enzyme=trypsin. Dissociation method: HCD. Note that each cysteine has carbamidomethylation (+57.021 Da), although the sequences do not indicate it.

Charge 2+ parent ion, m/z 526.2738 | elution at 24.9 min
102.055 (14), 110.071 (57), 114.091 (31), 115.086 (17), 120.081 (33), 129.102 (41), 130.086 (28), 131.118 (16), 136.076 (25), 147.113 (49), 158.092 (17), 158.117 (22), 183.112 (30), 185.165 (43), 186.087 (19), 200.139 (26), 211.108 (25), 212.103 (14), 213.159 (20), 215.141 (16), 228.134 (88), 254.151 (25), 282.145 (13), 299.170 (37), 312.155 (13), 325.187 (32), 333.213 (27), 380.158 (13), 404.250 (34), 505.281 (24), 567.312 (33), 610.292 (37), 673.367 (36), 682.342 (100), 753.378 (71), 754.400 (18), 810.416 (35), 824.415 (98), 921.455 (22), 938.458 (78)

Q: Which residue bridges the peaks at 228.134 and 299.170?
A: The gap comes to 71.036. The residue that fits is alanine (A), residue mass 71.037.

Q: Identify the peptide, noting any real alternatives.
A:
1. INAAN(deam)YASVK (very high, 99%)

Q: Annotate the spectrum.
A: [(129.102, "y(1)-18"), (130.086, "y(1)-17"), (136.076, "immonium Y"), (147.113, "y(1)"), (158.092, "internal NA-28"), (186.087, "internal NA"), (200.139, "a(2)"), (211.108, "b(2)-17"), (228.134, "b(2)"), (282.145, "b(3)-17"), (299.170, "b(3)"), (333.213, "y(3)"), (404.250, "y(4)"), (567.312, "y(5)"), (682.342, "y(6)"), (753.378, "y(7)"), (824.415, "y(8)"), (938.458, "y(9)")]

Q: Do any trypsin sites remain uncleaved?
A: No missed cleavages.

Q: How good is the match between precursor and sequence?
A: Calc. m/z 526.2746, error -1.5 ppm.